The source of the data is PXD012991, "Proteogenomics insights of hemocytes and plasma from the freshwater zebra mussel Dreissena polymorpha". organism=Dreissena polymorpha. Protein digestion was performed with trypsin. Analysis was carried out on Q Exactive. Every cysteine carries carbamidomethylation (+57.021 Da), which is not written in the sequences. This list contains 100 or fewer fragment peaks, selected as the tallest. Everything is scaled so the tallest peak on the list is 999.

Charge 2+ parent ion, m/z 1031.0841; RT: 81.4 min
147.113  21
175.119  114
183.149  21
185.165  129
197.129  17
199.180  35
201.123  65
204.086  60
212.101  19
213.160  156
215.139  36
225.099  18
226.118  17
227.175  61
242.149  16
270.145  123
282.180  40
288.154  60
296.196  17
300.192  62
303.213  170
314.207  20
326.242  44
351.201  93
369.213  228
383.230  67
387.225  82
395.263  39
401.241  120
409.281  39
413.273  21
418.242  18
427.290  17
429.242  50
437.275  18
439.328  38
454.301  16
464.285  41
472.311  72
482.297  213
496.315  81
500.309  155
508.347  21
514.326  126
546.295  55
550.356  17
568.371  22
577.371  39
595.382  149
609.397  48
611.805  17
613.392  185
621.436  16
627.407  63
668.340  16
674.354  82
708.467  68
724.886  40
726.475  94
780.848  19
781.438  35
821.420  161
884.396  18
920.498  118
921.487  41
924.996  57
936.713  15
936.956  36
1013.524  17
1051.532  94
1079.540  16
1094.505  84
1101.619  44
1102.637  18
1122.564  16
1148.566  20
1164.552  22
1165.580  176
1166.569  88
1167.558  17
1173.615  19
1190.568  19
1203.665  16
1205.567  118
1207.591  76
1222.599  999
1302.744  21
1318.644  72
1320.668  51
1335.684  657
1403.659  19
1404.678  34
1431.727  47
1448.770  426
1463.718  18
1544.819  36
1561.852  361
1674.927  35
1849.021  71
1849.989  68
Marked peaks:
- y10, 1222.599
- y11, 1335.684
- y12, 1448.770
- y13, 1561.852
- b4-H2O, 369.213
- b5-H2O, 482.297
- b6, 613.392
- y9, 1165.580
- y2, 303.213
- y6, 821.420
- b2, 213.160
- b5, 500.309
- b6-H2O, 595.382
- a2, 185.165
- internal ISS-H2O, 270.145
- internal ISSI, 401.241
- y10-NH3, 1205.567
- y7, 920.498
- y8, 1051.532
- b7, 726.475
- b4, 387.225
- y5, 674.354
- a5, 472.311
- y11-NH3, 1318.644
- y16, 1849.021
- b7-H2O, 708.467
- internal IS, 201.123
- b3, 300.192
- internal IL, 227.175
- internal ISS, 288.154
- y16++, 924.996
- y4, 546.295
- y12-NH3, 1431.727
- y12++, 724.886
- b3-H2O, 282.180
- y13-NH3, 1544.819
- internal IL-CO, 199.180
- y14, 1674.927
- y13++, 781.438
- y1, 147.113
- y9-NH3, 1148.566
- internal SIL, 314.207
- y3, 418.242
- internal SIL-H2O, 296.196
- y10++, 611.805
- internal SILL, 427.290
- y11++, 668.340
First choice: VISSILLLGNMVFQQDRK
Certainty: 99%
Mods: none
Formula: C92H157N25O26S
Precursor error: +4.1 ppm
Backbone bonds with an ion: 16 of 17
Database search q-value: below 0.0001
Source protein: Myosin motor domain-containing protein (DPMN_026642, A0A9D4RDQ0)
Location: 250-267
Species: Dreissena polymorpha
Residues whose order the peaks leave open: V1-I2